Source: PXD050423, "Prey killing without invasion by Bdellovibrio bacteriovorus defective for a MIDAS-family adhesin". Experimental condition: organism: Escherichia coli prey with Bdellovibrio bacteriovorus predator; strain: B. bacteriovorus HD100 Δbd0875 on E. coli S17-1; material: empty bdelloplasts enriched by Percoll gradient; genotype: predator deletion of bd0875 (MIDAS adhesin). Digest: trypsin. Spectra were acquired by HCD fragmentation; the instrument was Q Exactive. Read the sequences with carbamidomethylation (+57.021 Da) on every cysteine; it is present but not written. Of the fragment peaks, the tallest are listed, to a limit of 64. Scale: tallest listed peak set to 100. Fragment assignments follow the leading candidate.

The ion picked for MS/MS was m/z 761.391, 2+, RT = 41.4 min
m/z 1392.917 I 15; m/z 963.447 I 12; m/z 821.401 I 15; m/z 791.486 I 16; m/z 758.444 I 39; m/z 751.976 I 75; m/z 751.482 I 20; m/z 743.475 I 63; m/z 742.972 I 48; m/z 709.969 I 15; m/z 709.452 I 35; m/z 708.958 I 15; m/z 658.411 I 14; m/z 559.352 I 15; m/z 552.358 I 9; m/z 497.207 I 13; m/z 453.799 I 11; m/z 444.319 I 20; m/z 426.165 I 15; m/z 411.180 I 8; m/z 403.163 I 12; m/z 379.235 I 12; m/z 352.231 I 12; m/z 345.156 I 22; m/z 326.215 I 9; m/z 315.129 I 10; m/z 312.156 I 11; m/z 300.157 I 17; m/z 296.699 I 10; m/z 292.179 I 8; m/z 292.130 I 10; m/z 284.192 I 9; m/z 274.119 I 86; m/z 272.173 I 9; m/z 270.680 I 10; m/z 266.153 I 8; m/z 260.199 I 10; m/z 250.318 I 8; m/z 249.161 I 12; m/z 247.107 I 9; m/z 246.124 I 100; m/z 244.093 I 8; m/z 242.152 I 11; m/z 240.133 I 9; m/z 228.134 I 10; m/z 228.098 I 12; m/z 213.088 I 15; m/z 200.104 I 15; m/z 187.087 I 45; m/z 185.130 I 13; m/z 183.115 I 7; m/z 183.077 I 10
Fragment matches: 246.124 (a2) | 260.199 (y2) | 274.119 (b2) | 300.157 (int. DAL) | 315.129 (int. AQD) | 345.156 (b3) | 444.319 (y4) | 559.352 (y5) | 758.444 (y7) | 963.447 (b8)
Rank 1: SWAQYQAQDALIK
Conf.: 99%
Other candidates: none
PTMs: none
Formula: C69H104N18O21
Calculated mass: 1520.7623 Da
Matched intensity: 32%
Bond coverage: 6 of 12
Stretches of unproven order: S1-W2, Q4-Q6, A7-Q8, A10-L11, I12-K13